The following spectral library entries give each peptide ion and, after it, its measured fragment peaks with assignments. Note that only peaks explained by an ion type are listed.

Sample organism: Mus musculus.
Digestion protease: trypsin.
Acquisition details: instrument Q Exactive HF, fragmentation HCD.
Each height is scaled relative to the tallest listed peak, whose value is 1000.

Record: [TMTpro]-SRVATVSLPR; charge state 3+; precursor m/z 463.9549
mz: 255.145, I: 1000, assignment: y(2)-NH3;
mz: 175.119, I: 873, assignment: y(1);
mz: 743.441, I: 445, assignment: y(7);
mz: 472.288, I: 441, assignment: y(4);
mz: 272.172, I: 418, assignment: y(2);
mz: 158.092, I: 405, assignment: y(1)-NH3;
mz: 531.321, I: 312, assignment: b(2)-NH3;
mz: 503.304, I: 293, assignment: b(7)++;
mz: 842.511, I: 270, assignment: y(8);
mz: 672.404, I: 255, assignment: y(6);
mz: 305.214, I: 254, assignment: tag ion;
mz: 571.356, I: 251, assignment: y(5);
mz: 630.390, I: 204, assignment: b(3)-NH3;
mz: 494.299, I: 185, assignment: b(7)-H2O++;
mz: 274.677, I: 159, assignment: b(2)++;
mz: 392.247, I: 131, assignment: b(1);
mz: 385.256, I: 96, assignment: y(3);
mz: 157.109, I: 95, assignment: y(1)-H2O
Conf.: high

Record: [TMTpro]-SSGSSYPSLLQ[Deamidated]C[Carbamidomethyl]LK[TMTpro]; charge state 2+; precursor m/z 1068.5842
mz: 451.320, I: 1000, assignment: y(1);
mz: 305.215, I: 390, assignment: tag ion;
mz: 873.428, I: 371, assignment: b(6);
mz: 710.365, I: 365, assignment: b(5);
mz: 845.434, I: 283, assignment: a(6);
mz: 724.436, I: 278, assignment: y(3);
mz: 1263.731, I: 243, assignment: y(8);
mz: 392.247, I: 237, assignment: b(1);
mz: 623.333, I: 231, assignment: b(4);
mz: 692.354, I: 224, assignment: b(5)-H2O;
mz: 564.405, I: 198, assignment: y(2);
mz: 855.418, I: 193, assignment: b(6)-H2O;
mz: 853.478, I: 164, assignment: y(4);
mz: 682.370, I: 149, assignment: a(5);
mz: 1057.512, I: 126, assignment: b(8);
mz: 966.564, I: 107, assignment: y(5);
mz: 536.300, I: 107, assignment: b(3);
mz: 479.279, I: 105, assignment: b(2);
mz: 1170.598, I: 104, assignment: b(9);
mz: 167.082, I: 102, assignment: internal PS-H2O;
mz: 595.337, I: 94, assignment: a(4);
mz: 280.166, I: 93, assignment: internal PSL-H2O;
mz: 1039.503, I: 73, assignment: b(8)-H2O;
mz: 1152.589, I: 72, assignment: b(9)-H2O;
mz: 136.076, I: 63, assignment: Imm-Y;
mz: 185.092, I: 61, assignment: internal PS;
mz: 298.176, I: 61, assignment: internal PSL;
mz: 364.252, I: 59, assignment: a(1);
mz: 1283.683, I: 59, assignment: b(10);
mz: 540.304, I: 56, assignment: internal PSLLQ[Deamidated];
mz: 1142.602, I: 54, assignment: a(9);
mz: 605.323, I: 53, assignment: b(4)-H2O
Conf.: high